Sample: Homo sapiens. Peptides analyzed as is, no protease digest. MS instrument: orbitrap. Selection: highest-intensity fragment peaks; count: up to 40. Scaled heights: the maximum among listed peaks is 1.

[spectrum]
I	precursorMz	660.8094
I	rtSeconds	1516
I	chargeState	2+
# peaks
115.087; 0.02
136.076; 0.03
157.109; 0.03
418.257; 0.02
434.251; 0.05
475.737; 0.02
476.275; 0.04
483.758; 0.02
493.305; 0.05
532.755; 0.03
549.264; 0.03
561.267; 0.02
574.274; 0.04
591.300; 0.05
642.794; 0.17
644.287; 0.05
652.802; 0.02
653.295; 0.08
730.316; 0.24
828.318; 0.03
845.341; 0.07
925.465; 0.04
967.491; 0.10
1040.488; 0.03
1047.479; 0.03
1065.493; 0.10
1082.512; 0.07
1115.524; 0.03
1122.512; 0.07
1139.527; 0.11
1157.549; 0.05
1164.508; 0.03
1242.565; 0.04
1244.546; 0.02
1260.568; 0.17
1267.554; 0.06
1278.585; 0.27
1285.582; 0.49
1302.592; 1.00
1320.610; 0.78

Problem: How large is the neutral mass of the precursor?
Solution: 1319.604 Da; that is (m/z − 1.00728) times 2.

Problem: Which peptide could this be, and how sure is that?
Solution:
1. RYRDGYRDGY (99%)

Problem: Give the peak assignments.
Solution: 1320.61 precursor; 730.32 y(6); 1139.53 b(9); 1065.49 b(8)-NH3; 967.49 b(7); 1082.51 b(8); 845.34 y(7); 1122.51 b(9)-NH3; 591.30 b(4); 574.27 b(4)-NH3; 476.28 b(3); 136.08 imm(Y); 1164.51 y(9); 532.76 b(8)-H2O^2; 828.32 y(7)-NH3; 561.27 b(9)-H2O^2; 475.74 b(7)-NH3^2

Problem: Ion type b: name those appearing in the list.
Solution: b3, b4, b7, b8 and b9.